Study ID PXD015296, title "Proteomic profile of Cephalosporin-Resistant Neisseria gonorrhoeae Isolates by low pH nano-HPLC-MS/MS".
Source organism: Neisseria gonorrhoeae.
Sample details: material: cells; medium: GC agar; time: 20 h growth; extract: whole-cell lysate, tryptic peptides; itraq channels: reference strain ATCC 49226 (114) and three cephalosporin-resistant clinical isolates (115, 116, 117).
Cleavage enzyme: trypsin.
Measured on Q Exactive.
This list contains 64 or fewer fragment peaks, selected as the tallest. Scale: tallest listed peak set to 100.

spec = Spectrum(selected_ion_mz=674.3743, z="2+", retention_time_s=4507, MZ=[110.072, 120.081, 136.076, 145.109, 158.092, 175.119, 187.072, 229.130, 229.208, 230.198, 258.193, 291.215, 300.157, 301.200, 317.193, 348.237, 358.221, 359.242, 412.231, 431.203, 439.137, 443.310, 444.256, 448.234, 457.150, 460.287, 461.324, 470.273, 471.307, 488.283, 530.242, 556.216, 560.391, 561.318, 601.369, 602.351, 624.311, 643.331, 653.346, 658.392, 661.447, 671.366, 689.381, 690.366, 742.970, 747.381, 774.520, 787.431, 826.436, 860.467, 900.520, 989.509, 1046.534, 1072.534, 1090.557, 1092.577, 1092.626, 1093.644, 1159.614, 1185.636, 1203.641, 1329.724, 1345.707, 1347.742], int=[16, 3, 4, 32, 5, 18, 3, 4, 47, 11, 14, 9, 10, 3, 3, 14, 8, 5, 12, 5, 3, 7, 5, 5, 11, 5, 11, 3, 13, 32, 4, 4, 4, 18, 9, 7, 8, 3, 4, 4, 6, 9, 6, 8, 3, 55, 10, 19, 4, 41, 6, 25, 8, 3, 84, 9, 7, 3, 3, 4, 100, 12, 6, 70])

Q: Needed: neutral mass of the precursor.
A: A neutral mass of 1346.734 Da follows from (m/z − 1.00728) × 2.

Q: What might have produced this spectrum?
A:
1. [+144.1021]-LTEIGEIMAAR	99%

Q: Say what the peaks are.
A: whole tag 145.109; y1-NH3 158.092; y1 175.119; int(GE) 187.072; y2-NH3 229.130; a1 230.198; b1 258.193; int(EIG) 300.157; y3 317.193; b2 359.242; y4-NH3 431.203; y4 448.234; a3 460.287; b3-H2O 470.273; b3 488.283; y5 561.318; b4 601.369; b5 658.392; y6 690.366; y7 747.381; b6 787.431; y8 860.467; b7 900.520; y9 989.509; y10 1090.557; precursor 1347.742
Apparently also in the isolation window: [+144.1021]-GVGLMSHVFDDYAPVK[+144.1021]PDM[+15.9949]PGR, 4+, precursor 673.84. Ions: b2 301.200; b3 358.221; b4 471.307; b6 689.381; b7 826.436